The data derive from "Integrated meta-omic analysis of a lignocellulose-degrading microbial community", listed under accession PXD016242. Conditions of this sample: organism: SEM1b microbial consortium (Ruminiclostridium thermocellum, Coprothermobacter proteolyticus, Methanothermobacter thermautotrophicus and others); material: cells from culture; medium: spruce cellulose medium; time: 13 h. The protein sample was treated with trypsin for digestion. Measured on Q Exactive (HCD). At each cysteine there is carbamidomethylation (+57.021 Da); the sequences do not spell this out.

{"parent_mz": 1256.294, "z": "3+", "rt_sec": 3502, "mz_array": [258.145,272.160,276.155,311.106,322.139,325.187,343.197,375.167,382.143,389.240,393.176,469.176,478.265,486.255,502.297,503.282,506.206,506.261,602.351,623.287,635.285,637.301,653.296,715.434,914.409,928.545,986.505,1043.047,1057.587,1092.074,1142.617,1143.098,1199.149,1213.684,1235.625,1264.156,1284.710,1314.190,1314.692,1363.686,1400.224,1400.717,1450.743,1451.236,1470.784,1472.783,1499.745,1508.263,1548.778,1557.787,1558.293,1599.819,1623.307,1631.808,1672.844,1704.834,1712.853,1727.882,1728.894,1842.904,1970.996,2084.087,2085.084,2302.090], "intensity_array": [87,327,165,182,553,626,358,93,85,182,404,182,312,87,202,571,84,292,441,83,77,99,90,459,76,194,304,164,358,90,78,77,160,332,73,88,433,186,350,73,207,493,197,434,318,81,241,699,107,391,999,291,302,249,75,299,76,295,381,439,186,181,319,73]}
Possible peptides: no confident match
Measured neutral mass: 3765.860 Da